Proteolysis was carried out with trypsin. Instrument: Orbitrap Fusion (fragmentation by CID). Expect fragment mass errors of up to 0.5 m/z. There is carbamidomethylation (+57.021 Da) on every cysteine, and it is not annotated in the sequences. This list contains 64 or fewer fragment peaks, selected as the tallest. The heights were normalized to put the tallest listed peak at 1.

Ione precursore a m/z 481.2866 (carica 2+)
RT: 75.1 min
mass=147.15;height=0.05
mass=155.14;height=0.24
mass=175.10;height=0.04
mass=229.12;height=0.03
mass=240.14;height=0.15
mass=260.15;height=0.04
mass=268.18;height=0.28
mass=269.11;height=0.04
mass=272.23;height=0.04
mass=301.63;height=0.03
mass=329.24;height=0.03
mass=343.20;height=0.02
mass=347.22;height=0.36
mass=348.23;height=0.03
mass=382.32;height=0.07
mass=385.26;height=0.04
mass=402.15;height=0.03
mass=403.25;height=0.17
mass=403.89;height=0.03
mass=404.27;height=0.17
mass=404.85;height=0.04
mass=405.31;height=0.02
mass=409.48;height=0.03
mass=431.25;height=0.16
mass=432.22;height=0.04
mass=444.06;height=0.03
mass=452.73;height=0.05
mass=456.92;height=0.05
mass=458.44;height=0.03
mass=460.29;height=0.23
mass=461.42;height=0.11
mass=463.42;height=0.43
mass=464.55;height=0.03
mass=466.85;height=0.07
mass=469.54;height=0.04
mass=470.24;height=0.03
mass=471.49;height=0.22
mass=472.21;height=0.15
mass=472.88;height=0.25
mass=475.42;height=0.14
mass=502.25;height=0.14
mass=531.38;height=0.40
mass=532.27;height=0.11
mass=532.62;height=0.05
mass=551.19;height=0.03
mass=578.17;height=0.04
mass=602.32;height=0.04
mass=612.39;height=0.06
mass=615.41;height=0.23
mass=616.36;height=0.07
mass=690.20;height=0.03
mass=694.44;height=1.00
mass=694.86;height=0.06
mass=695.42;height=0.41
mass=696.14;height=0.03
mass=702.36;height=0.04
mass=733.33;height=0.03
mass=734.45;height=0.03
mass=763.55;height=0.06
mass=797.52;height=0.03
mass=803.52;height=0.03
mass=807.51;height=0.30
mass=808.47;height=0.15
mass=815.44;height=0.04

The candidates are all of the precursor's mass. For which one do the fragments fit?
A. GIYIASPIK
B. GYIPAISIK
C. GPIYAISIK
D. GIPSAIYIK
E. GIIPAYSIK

Answer: C (GPIYAISIK). Matched b and y ion counts: 6 for A, 11 for B, 16 for C, 9 for D and 7 for E.

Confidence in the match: confident
Labelled peaks:
ion	m/z
y6	694.44
y5	531.38
y3	347.22
y7	807.51
b3	268.18
b2	155.14
y4	460.29
b6	615.41
a4	403.25
b4	431.25
prec-H2O²⁺	472.21
y7 M+1	808.47
a3	240.14
b5	502.25
y5 M+1	532.27
b6 M+1	616.36
y1	147.15
b4 M+1	432.22
b7	702.36
b8	815.44
y2	260.15
b8-H2O	797.52
y3-H2O	329.24